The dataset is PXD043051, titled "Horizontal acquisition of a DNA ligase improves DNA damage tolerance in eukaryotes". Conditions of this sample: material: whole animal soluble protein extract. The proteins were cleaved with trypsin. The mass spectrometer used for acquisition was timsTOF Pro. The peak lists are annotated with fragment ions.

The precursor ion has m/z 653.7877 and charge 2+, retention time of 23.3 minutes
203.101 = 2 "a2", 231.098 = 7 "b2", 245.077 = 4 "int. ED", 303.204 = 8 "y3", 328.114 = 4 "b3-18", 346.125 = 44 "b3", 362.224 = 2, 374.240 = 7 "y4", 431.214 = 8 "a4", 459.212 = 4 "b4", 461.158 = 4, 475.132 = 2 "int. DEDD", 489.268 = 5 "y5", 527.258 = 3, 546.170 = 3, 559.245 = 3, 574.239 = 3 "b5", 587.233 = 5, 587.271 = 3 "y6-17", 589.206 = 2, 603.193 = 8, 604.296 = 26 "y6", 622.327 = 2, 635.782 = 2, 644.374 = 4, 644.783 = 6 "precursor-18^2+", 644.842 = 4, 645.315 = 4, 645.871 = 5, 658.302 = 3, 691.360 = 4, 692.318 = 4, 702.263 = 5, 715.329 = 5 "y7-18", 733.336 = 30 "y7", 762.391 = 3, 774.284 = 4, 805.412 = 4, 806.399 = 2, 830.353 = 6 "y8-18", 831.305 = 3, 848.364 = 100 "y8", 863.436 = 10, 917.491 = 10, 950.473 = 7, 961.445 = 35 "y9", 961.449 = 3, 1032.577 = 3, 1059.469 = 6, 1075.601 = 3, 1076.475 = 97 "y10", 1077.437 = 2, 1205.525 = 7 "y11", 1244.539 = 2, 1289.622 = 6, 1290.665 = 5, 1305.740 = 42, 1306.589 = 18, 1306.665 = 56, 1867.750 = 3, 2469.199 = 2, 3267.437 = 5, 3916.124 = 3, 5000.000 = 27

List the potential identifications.
TEDIDEDDAGVK
Estimated confidence: 0.99